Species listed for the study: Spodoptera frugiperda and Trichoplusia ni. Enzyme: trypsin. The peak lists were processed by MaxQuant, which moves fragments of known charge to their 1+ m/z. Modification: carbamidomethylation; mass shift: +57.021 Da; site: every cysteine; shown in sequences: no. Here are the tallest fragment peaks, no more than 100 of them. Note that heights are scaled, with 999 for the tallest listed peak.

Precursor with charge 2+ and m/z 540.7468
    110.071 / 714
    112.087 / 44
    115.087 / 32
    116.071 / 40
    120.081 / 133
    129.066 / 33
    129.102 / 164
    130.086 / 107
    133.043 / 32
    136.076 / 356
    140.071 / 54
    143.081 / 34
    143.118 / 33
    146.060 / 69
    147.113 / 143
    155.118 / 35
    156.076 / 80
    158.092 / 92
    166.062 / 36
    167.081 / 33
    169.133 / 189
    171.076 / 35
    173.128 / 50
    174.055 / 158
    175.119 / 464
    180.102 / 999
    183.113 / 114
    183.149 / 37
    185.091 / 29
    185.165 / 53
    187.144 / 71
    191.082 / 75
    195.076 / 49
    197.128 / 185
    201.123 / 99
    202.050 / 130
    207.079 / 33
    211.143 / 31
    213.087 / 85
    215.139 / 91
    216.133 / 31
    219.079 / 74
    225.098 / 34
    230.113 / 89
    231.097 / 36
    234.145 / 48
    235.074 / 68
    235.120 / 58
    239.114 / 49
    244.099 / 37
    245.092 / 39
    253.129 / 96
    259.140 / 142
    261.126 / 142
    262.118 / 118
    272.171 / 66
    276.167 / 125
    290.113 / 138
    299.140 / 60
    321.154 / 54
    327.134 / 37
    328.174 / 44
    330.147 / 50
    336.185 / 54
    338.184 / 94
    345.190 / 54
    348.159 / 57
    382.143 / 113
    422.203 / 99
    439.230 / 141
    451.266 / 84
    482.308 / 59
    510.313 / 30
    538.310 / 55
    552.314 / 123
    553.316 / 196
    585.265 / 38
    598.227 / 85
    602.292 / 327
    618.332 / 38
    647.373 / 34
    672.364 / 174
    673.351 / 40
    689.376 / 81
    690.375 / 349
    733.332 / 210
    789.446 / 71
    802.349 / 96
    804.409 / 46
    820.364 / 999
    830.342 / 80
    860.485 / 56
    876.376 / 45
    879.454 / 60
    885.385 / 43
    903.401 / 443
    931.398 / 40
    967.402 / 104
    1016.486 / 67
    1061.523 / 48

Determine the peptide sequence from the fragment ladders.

The 2+ precursor ion, m/z 540.7468, has neutral mass 1079.479 Da.

y ions: C-terminus first, starting mass water plus a proton (19.018):
y1 175.119: +156.101 = R
y2 276.167: +101.048 = T
y3 439.230: +163.063 = Y
y4 602.292: +163.062 = Y
y5 733.332: +131.040 = M
y6 820.364: +87.032 = S
y7 967.402: +147.038 = M(+15.99)
Taking the last y ion from MH+ leaves 113.08 = L/I

b ladder, read from the N-terminal end, beginning with a proton (1.007):
b2 261.126: +260.119 = a gap, perhaps L/I + M(+15.99), or P + Y
b3 348.159: +87.033 = S

Calculated mass 1079.478 Da; matched peptide IM(ox)SMYYTR. The ladders do not distinguish L from I.

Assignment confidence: 0.99
Interpreted peaks: 112.087 = R-NH3 immonium, 136.076 = Y immonium, 158.092 = y1-NH3, 175.119 = y1, 197.128 = b2-CH4SO, 259.140 = y2-NH3, 261.126 = b2, 276.167 = y2, 330.147 = b3-H2O, 348.159 = b3, 382.143 = int SMY, 422.203 = y3-NH3, 439.230 = y3, 585.265 = y4-NH3, 602.292 = y4, 733.332 = y5, 802.349 = y6-H2O, 820.364 = y6, 903.401 = y7-CH4SO, 967.402 = y7